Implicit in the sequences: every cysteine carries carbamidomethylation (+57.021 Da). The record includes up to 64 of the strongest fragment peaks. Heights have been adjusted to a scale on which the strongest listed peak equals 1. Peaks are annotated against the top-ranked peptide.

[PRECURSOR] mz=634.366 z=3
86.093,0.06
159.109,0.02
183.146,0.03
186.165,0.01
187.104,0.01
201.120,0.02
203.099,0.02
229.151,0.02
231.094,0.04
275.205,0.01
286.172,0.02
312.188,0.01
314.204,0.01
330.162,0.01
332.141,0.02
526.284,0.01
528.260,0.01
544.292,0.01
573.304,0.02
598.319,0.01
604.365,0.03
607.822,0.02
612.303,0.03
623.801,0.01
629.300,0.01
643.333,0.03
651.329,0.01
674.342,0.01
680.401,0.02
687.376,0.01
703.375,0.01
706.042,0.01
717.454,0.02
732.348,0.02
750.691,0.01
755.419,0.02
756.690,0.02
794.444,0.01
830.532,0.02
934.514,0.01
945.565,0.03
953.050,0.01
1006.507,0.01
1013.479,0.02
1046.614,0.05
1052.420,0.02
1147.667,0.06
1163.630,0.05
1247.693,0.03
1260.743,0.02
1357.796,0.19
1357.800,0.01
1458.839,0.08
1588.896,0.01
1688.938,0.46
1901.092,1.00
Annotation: 275.21 [y2 +KK] | 604.37 [y5 +SEI] | 717.45 [y6 +L] | 830.53 [y7 +L] | 945.57 [y8 +D] | 1046.61 [y9 +T] | 1147.67 [y10 +T] | 1260.74 [y11 +I] | 1357.80 [y12 +P] | 1458.84 [y13 +T] | 794.44 [y14^2+ +E] | 1688.94 [y15 +T] | 314.20 [b3 +IVT] | 544.29 [b5 +ET] | 526.28 [b5-H2O] | 1901.09 [parent]
Interpretation: IVTETPITTDLLSEIKK
Confidence: 99%
Backbone bonds with an ion: 12 of 16 | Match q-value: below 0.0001 | From protein: Amino acid-binding ACT domain protein (CPM_0303, A0A1N5SS79) | Residues: 146-162 | Protein's organism: Cuniculiplasma divulgatum | Neutral mass: 1900.076 Da | Stretches of unproven order: I1-V2, S13-I15

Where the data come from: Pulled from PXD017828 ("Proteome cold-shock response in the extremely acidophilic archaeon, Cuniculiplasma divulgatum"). The analysed material came from Cuniculiplasma divulgatum. Protein digestion was performed with trypsin.